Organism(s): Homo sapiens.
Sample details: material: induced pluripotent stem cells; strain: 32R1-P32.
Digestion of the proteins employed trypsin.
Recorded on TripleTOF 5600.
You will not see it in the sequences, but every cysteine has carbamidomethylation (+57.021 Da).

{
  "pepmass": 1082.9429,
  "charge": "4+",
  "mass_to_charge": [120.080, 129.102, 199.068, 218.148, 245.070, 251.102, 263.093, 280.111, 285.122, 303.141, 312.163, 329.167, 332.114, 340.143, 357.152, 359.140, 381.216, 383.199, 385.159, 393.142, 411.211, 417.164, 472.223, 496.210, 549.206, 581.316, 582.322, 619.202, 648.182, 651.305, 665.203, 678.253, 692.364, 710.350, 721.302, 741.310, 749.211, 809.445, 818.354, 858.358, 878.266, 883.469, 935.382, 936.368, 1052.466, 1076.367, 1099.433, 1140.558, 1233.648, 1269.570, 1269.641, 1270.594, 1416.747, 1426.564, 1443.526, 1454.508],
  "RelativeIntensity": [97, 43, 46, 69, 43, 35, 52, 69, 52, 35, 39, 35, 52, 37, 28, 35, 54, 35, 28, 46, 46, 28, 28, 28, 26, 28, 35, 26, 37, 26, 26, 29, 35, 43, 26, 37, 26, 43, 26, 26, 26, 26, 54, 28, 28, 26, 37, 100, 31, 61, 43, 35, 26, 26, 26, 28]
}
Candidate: TCNCETEDYGEKFDENDVITCFANFESDEVELSYAK
Reliability: 60%
Also possible: nothing close
Peak identities:
218.148 y2
381.216 y3
809.445 y7
1140.558 y10
1269.570 y11
665.203 b5
129.102 y1-H2O
692.364 y6-H2O
648.182 b5-NH3
749.211 b6-NH3
878.266 b7-NH3
120.080 imm(F)